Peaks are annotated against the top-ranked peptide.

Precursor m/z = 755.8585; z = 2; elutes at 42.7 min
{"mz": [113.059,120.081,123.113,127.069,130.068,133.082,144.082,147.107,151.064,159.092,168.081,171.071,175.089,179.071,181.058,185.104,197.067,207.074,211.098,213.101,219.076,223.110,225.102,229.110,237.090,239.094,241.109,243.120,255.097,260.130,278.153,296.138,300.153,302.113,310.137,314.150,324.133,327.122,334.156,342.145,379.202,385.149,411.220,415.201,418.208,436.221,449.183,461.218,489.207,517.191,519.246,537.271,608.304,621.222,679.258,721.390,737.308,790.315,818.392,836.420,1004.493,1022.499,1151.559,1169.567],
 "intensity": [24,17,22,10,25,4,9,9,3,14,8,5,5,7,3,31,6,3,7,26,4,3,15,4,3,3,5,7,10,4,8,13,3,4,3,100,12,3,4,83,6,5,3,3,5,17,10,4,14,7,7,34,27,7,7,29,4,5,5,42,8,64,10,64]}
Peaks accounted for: 278.153 y2+ +MK, 379.202 y3+ +T, 436.221 y4+ +G, 537.271 y5+ +T, 608.304 y6+ +A, 721.390 y7+ +L, 836.420 y8+ +D, 1022.499 y9+ +W, 1169.567 y10+ +F, 342.145 b2+ +(+26.02)-EW, 489.207 b3+ +F, 790.315 b5+ +WD, 418.208 y4-H2O+, 1004.493 y9-H2O+, 1151.559 y10-H2O+, 324.133 b2-H2O+, 314.150 a2+, 461.218 a3+, 300.153 int(DLA), 302.113 int(WD), 334.156 int(WF), 415.201 int(WDL), 449.183 int(FWD), 120.081 imm(F), 159.092 imm(W)
Assignment: (+26.02)-EWFWDLATGTMK (prob. 90%)
Precursor mass error: +4.1 ppm | Explained intensity: 64% | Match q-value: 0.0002 | Species: Homo sapiens | Measured neutral mass: 1509.702 Da

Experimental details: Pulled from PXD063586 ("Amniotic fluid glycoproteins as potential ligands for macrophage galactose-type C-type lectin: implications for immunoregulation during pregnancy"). Sample source (organism): Homo sapiens. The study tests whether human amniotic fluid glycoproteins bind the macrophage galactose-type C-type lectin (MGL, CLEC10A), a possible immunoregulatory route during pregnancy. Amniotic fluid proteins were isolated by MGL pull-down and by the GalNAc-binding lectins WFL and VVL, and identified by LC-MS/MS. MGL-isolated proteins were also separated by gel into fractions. Sample details: material: amniotic fluid. Enzyme: trypsin. Recorded on Orbitrap Exploris 480.